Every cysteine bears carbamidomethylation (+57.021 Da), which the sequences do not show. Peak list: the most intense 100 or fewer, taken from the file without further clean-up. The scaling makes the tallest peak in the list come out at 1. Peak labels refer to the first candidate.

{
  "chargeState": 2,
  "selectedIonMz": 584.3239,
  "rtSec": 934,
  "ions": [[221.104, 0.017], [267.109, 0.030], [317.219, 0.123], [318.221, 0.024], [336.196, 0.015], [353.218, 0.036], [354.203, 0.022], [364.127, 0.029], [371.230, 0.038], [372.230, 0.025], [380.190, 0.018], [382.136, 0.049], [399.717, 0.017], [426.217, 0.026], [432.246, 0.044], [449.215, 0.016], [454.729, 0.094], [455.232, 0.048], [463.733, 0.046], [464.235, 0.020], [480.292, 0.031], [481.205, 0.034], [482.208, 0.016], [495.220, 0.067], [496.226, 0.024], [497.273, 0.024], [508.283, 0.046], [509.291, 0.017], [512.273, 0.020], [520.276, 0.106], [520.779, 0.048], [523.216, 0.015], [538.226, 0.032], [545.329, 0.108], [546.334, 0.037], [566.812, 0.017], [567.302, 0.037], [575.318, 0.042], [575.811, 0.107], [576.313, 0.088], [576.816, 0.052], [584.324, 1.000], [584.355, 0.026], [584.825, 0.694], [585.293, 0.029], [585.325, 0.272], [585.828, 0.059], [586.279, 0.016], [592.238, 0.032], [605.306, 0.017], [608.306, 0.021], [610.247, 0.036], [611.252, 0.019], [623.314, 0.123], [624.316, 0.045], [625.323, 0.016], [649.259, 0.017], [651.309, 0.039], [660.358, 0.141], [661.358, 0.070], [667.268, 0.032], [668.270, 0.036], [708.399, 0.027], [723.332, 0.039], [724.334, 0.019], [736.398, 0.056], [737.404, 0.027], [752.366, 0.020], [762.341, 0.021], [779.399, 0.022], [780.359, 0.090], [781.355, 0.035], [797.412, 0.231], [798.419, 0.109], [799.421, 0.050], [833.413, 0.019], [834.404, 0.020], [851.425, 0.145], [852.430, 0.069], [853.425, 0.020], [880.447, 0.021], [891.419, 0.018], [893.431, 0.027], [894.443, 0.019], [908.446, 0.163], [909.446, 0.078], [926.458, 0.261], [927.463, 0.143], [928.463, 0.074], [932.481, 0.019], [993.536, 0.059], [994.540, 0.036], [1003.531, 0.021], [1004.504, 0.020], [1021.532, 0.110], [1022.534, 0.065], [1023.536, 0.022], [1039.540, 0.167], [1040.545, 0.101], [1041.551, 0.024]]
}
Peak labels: 317.219 = y3 +GLK | 432.246 = y4 +D | 545.329 = y5 +I | 660.358 = y6 +D | 797.412 = y7 +H | 926.458 = y8 +E | 463.733 = y8 2+ | 1039.540 = y9 +L | 520.276 = y9 2+ | 371.230 = b3 +KLE | 508.283 = b4 +H | 623.314 = b5 +D | 736.398 = b6 +I | 851.425 = b7 +D | 426.217 = b7 2+ | 908.446 = b8 +G | 454.729 = b8 2+ | 1021.532 = b9 +L | 779.399 = y7-H2O | 353.218 = b3-H2O | 354.203 = b3-NH3 | 605.306 = b5-H2O | 833.413 = b7-H2O | 834.404 = b7-NH3 | 891.419 = b8-NH3 | 1003.531 = b9-H2O | 1004.504 = b9-NH3 | 480.292 = a4 | 880.447 = a8 | 993.536 = a9 | 575.318 = precursor-H2O 2+ | 575.811 = precursor-NH3 2+ | 584.324 = precursor 2+ | 267.109 = internal-EH | 364.127 = internal-EHD-H2O | 380.190 = internal-LEH | 382.136 = internal-EHD | 481.205 = internal-HDID | 495.220 = internal-LEHD | 318.221 = y3 13C | 455.232 = b8 2+ 13C | 464.235 = y8 2+ 13C | 482.208 = internal-HDID 13C | 496.226 = internal-LEHD 13C | 509.291 = b4 13C | 520.779 = y9 2+ 13C | 546.334 = y5 13C | 576.313 = precursor-NH3 2+ 13C | 576.816 = precursor-NH3 2+ 13C2 | 584.825 = precursor 2+ 13C | 585.325 = precursor 2+ 13C2 | 585.828 = precursor 2+ 13C3 | 624.316 = b5 13C | 625.323 = b5 13C2 | 661.358 = y6 13C | 737.404 = b6 13C | 798.419 = y7 13C | 799.421 = y7 13C2 | 852.430 = b7 13C | 853.425 = b7 13C2 | 909.446 = b8 13C | 927.463 = y8 13C | 928.463 = y8 13C2 | 994.540 = a9 13C | 1022.534 = b9 13C | 1023.536 = b9 13C2 | 1040.545 = y9 13C | 1041.551 = y9 13C2
Assignment: KLEHDIDGLK, confident
Mods: none | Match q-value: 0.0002 | Neutral mass: 1166.633 Da | Stretches of unproven order: none

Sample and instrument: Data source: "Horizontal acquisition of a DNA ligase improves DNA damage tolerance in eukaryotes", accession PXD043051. The sample under study is from Adineta vaga. Conditions of this sample: material: whole animal soluble protein extract. Digest: trypsin. Acquisition was done on timsTOF Pro.